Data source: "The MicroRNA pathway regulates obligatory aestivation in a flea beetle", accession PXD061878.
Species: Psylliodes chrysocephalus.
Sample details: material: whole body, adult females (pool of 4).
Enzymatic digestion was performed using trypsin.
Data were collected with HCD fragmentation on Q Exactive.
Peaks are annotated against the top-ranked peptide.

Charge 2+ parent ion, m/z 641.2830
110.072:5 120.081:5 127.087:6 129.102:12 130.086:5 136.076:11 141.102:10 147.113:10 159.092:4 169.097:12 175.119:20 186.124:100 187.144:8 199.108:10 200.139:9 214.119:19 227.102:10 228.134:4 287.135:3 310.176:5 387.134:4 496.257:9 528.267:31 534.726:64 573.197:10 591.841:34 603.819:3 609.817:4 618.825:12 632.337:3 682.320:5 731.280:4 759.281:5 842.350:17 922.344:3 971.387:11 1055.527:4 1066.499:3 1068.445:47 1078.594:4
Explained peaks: 186.124 -> a2, 534.726 -> y8++, 1068.445 -> y8, 214.119 -> b2, 842.350 -> y6, 129.102 -> y1-H2O, 971.387 -> y7, 136.076 -> Imm-Y, 227.102 -> PE internal, 199.108 -> PE-CO internal, 573.197 -> PEC[+57.0215]AD internal, 147.113 -> y1, 496.257 -> y3, 130.086 -> y1-NH3, 310.176 -> y2, 759.281 -> PEC[+57.0215]ADW internal, 682.320 -> y5, 387.134 -> PEC[+57.0215] internal, 159.092 -> Imm-W
Peptide: NVPEC[+57.0215]ADWYK
Confidence: confident
Chemical formula: C57H80N14O18S
Mass error: +1.5 ppm
Share of listed intensity explained: 66%
Backbone bonds with an ion: 7 of 9
Protein: Chitin-binding type-2 domain-containing protein (PSYICH_LOCUS9865, A0A9P0D4H3)
Location: 127-136
Residues the ladder does not order: N1-V2, A6-D7